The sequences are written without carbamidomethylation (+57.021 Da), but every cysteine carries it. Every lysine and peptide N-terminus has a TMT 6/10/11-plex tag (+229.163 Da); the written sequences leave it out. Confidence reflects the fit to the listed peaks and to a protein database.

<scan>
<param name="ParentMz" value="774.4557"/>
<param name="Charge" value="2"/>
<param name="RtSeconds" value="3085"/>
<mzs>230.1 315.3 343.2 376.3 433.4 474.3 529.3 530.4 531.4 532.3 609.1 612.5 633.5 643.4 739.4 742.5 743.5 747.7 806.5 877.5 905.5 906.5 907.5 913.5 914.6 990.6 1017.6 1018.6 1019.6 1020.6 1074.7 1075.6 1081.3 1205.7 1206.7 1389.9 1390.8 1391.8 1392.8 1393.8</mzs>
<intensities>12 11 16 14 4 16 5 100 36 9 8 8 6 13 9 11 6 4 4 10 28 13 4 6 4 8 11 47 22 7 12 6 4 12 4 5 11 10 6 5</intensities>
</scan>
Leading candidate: IMGPNYIPGK (prob. 0.99)
Formula: C66[13C]8H120N14[15N]2O17S
Monoisotopic mass: 1546.8947 Da
Precursor mass error: +1.4 ppm
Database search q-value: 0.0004
Precursor neutral mass: 1546.897 Da
Residues whose order the peaks leave open: P4-N5
Ion assignments:
mz,ion
376.3,y1
433.4,y2
530.4,y3
643.4,y4
806.5,y5
1017.6,y7
1074.7,y8
1205.7,y9
343.2,b1
474.3,b2
742.5,b5
905.5,b6
1018.6,b7
315.3,a1
877.5,a6
990.6,a7
743.5,b5 M+1
906.5,b6 M+1
1019.6,b7 M+1
1075.6,y8 M+1
1206.7,y9 M+1

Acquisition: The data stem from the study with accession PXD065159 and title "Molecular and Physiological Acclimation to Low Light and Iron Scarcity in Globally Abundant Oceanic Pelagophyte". The sample was prepared from Pelagomonas calceolata. The study examines how the marine pelagophyte Pelagomonas calceolata acclimates to combined iron and light limitation. Cultures grown at high or low light and iron replete, deplete, or iron-resupplied were sampled at day and night for TMT-labelled proteomics, pooled into five TMT 10-plex sets with internal reference channels and fractionated by high-pH chromatography. Conditions of this sample: strain: CCMP1756; material: cells; medium: Aquil synthetic seawater; mixed conditions: iron replete, deplete and resupply at high and low light, day and night, plus pooled reference; fraction: 9. Protease: trypsin. Tandem mass spectra were obtained on LTQ Orbitrap Velos by means of CID fragmentation. Fragments were measured at unit resolution, so match them within 0.5 m/z.